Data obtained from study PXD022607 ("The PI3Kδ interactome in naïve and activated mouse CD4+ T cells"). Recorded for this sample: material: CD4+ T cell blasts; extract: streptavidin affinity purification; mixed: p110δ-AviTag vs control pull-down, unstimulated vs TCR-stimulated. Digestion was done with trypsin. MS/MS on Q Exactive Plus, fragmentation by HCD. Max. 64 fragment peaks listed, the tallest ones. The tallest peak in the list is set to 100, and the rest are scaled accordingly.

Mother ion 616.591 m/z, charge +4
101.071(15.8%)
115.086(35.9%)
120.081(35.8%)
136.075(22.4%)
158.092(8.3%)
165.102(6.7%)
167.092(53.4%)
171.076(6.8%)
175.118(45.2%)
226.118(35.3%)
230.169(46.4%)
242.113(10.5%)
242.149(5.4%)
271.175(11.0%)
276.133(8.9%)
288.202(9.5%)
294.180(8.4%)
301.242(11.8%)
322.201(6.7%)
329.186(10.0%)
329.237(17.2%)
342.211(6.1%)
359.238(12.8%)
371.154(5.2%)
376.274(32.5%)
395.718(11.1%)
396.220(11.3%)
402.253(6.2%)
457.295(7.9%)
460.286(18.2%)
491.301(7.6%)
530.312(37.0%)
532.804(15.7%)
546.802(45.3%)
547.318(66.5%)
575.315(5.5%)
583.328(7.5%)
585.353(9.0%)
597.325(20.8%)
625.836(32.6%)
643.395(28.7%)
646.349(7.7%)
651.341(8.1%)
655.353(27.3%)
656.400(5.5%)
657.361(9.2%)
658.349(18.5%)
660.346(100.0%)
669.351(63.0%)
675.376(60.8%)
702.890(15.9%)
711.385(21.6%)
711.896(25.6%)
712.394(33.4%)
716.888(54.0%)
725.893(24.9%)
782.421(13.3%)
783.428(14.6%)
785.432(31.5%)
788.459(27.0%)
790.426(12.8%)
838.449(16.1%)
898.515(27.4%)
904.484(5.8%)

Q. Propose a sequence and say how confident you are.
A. [TMT6plex]-VQQAELH[Carbamidomethyl]TGSLPQIQSTALR 90%

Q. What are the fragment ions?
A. 175.118 y(1) +R | 288.202 y(2) +L | 359.238 y(3) +A | 460.286 y(4) +T | 547.318 y(5) +S | 675.376 y(6) +Q | 788.459 y(7) +I | 783.428 y(14)²⁺ | 904.484 y(16)²⁺ +EL | 329.237 b(1) +[TMT6plex]-V | 457.295 b(2) +Q | 585.353 b(3) +Q | 785.432 b(5) +AE | 898.515 b(6) +L | 546.802 b(7)²⁺ +H[Carbamidomethyl] | 597.325 b(8)²⁺ +T | 625.836 b(9)²⁺ +G | 669.351 b(10)²⁺ +S | 725.893 b(11)²⁺ +L | 838.449 b(13)²⁺ +PQ | 158.092 y(1)-NH3 | 271.175 y(2)-NH3 | 342.211 y(3)-NH3 | 657.361 y(6)-H2O | 658.349 y(6)-NH3 | 329.186 y(6)-H2O²⁺ | 660.346 b(10)-H2O²⁺ | 716.888 b(11)-H2O²⁺ | 301.242 a(1) | 226.118 PQ internal | 242.149 QI internal | 101.071 imm(Q) | 230.169 cleaved tag

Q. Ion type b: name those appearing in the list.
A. b1, b2, b3, b5, b6, b7, b8, b9, b10, b11 and b13.

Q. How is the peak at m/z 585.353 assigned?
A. The m/z 585.353 peak is b(3), meaning the first 3 residues (VQQ), charge 1+.

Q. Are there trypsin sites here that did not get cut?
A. No.